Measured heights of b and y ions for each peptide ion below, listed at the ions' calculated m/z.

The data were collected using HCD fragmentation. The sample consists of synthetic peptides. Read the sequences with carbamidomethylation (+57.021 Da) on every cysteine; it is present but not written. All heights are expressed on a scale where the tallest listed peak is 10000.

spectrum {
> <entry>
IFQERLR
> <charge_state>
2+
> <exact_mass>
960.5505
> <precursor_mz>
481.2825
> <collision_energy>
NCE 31
|m/z|INTENSITY|assignment|
|---:|---:|---:|
|175.119|10000|y1|
|261.160|3020|b2|
|287.177|1771|y4 2+|
|288.203|2396|y2|
|351.206|3230|y5 2+|
|389.218|729|b3|
|424.741|9585|y6 2+|
|444.304|2084|y3|
|518.261|625|b4|
|573.347|1146|y4|
|674.362|3438|b5|
|701.405|3855|y5|
|787.446|1666|b6|
|848.474|2084|y6|
}

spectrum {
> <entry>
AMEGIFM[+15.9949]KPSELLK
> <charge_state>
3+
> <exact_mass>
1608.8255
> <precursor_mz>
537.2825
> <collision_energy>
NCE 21
|m/z|INTENSITY|assignment|
|---:|---:|---:|
|203.085|2100|b2|
|332.127|400|b3|
|481.273|100|y8 2+|
|502.233|100|b5|
|554.807|900|y9 2+|
|611.349|200|y10 2+|
|639.860|2800|y11 2+|
|686.408|200|y6|
|704.381|10000|y12 2+|
|769.901|600|y13 2+|
}

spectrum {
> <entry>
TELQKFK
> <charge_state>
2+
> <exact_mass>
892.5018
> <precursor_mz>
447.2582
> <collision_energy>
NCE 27
|m/z|INTENSITY|assignment|
|---:|---:|---:|
|147.113|3601|y1|
|231.098|8599|b2|
|294.181|1600|y2|
|332.213|1200|y5 2+|
|344.182|600|b3|
|396.734|800|y6 2+|
|422.276|1700|y3|
|472.240|500|b4|
|550.335|2400|y4|
|663.419|10000|y5|
|747.404|1100|b6|
|792.461|1200|y6|
}

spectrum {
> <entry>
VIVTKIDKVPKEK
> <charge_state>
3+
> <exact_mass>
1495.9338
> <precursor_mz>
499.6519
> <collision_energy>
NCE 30
|m/z|INTENSITY|assignment|
|---:|---:|---:|
|147.113|200|y1|
|213.160|2100|b2|
|251.155|200|y4 2+|
|276.155|300|y2|
|300.689|100|y5 2+|
|498.826|200|b9 2+|
|501.303|1899|y4|
|542.840|1000|y9 2+|
|593.364|1899|y10 2+|
|600.372|300|y5|
|642.898|10000|y11 2+|
|699.440|3000|y12 2+|
|728.466|300|y6|
|843.493|500|y7|
|897.577|200|b8|
|956.578|500|y8|
}

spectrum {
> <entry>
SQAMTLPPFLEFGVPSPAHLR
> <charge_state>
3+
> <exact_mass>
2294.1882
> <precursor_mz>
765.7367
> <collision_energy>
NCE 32
|m/z|INTENSITY|assignment|
|---:|---:|---:|
|175.119|300|y1|
|216.098|3201|b2|
|287.135|2300|b3|
|288.203|100|y2|
|297.180|300|y5 2+|
|389.222|700|y7 2+|
|418.175|200|b4|
|425.262|200|y3|
|519.223|200|b5|
|593.352|700|y5|
|632.307|300|b6|
|680.384|300|y6|
|777.437|5801|y7|
|783.925|400|y14 2+|
|832.451|10000|y15 2+|
|876.505|300|y8|
|888.993|200|y16 2+|
|933.526|1400|y9|
|973.481|100|b9|
|1080.595|1100|y10|
|1209.637|700|y11|
|1322.722|300|y12|
|1469.790|200|y13|
|1566.843|500|y14|
|1663.896|600|y15|
}

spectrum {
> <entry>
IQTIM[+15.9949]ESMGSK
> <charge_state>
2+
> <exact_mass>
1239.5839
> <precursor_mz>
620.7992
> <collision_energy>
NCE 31
|m/z|INTENSITY|assignment|
|---:|---:|---:|
|147.113|500|y1|
|234.145|300|y2|
|242.150|5000|b2|
|291.166|900|y3|
|343.198|1400|b3|
|393.162|100|y7 2+|
|422.207|700|y4|
|449.704|500|y8 2+|
|500.228|200|y9 2+|
|509.239|1000|y5|
|564.257|500|y10 2+|
|638.281|1300|y6|
|785.317|3701|y7|
|898.401|2100|y8|
|999.449|10000|y9|
|1127.507|600|y10|
}

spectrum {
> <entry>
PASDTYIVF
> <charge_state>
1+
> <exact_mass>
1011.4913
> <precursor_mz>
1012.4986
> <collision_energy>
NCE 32
|m/z|INTENSITY|assignment|
|---:|---:|---:|
|169.097|1200|b2|
|256.129|2600|b3|
|371.156|8501|b4|
|472.204|2900|b5|
|635.267|10000|b6|
|748.351|4099|b7|
}

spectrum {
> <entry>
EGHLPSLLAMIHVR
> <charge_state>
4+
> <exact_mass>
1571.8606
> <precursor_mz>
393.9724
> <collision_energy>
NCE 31
|m/z|INTENSITY|assignment|
|---:|---:|---:|
|175.119|3000|y1|
|206.127|3000|y3 2+|
|262.669|2600|y4 2+|
|274.187|3101|y2|
|324.130|6001|b3|
|328.189|3401|y5 2+|
|363.708|4800|y6 2+|
|411.246|9800|y3|
|437.214|3000|b4|
|476.792|200|y8 2+|
|520.308|300|y9 2+|
|524.330|10000|y4|
|621.299|1300|b6|
|655.371|8799|y5|
|726.408|8599|y6|
|734.383|600|b7|
|839.492|1400|y7|
}